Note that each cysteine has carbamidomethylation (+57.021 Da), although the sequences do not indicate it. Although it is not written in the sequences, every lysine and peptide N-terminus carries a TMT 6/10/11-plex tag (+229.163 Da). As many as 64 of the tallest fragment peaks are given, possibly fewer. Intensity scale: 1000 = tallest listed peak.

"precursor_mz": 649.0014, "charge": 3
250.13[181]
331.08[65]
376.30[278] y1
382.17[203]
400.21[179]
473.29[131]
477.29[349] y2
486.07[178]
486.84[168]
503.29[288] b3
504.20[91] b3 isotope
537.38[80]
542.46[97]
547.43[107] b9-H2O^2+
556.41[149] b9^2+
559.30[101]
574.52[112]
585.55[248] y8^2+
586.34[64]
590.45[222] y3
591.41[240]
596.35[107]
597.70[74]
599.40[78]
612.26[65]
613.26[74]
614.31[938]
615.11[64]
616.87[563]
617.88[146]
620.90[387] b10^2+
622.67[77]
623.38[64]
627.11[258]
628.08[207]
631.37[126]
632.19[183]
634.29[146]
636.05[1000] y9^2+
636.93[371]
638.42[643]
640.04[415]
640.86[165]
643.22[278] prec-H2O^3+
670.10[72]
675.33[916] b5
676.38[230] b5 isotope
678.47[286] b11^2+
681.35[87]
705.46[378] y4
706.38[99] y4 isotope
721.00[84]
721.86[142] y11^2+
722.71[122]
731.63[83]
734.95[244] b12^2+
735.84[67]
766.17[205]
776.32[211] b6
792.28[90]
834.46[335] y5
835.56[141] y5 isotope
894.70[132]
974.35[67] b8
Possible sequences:
* ASN(deam)GDTPTHEDLTK (prob. 0.95)
Theoretical neutral mass: 1943.9842 Da
Precursor error: -0.9 ppm
Cleavages seen: 9 of 13
Protein match: Protein 4.1 (EPB41, P11171)
Measured neutral mass: 1943.982 Da

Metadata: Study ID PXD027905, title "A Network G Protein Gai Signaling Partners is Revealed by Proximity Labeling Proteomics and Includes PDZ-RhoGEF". Biological source: Homo sapiens. The study used BioID2 proximity labeling in intact cells to find proteins that selectively interact with the GTP-bound (active) form of Gαi1. Biotinylated proteins from cells expressing BioID2-tagged Gαi1 constructs, including a constitutively active mutant, were compared by TMT 10-plex quantitative proteomics. All conditions are multiplexed in one pooled, fractionated sample. Proteins were proteolysed with trypsin. Instrument = Orbitrap Fusion; fragmentation = CID. Fragment m/z values are accurate only to about 0.5.